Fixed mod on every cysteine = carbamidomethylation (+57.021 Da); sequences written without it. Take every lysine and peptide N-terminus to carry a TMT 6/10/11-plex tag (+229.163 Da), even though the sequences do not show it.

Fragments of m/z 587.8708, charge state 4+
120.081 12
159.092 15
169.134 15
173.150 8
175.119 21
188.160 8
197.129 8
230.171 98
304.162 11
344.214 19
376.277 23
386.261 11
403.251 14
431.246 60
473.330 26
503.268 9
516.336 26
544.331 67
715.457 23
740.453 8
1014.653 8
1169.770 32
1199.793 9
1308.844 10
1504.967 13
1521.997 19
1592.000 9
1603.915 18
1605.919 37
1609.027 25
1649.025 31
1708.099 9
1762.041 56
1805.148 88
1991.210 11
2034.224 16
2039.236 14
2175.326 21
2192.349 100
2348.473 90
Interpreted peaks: int. PV-CO at 169.134, int. PV at 197.129, intact tag at 230.171, b1+ at 344.214, y1+ at 376.277, a2+ at 403.251, b2+ at 431.246, a3+ at 516.336, b3+ at 544.331, y4+ at 715.457, b5+ at 740.453, y6+ at 1169.770, y7-NH3+ at 1308.844, y9-NH3+ at 1504.967, y9+ at 1521.997, y10-NH3+ at 1592.000, y10+ at 1609.027, y11+ at 1708.099, y12+ at 1805.148, precursor+ at 2348.473
Call: NSIPVSPVRPKPIEK
Certainty: firm, 99%
Elemental formula: C99[13C]12H189N24[15N]3O27; Theoretical neutral mass: 2347.4560 Da; Mass error: -0.8 ppm; Matched intensity: 60%; Cleavages seen: 9 of 14; Source protein: SH3 and PX domain-containing protein 2A (SH3PXD2A, Q5TCZ1); Precursor neutral mass: 2347.454 Da; Order not fixed by the main ion series: P7-R9, P10-K11, P12-E14

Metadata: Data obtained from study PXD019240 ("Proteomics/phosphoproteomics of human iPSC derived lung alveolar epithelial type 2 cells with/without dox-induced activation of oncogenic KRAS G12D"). Organism: Homo sapiens. Conditions of this sample: strain: iPSC line with NKX2-1 GFP and SFTPC tdTomato reporters; material: iPSC-derived alveolar epithelial type 2 cells; genotype: doxycycline-inducible KRAS G12D in AAVS1; extract: whole proteome; tmt mix: doxycycline vs vehicle. Peptides were generated by digestion with trypsin. The mass spectrometer was Q Exactive HF-X. The software merged each recognised isotope cluster into one peak at charge 1.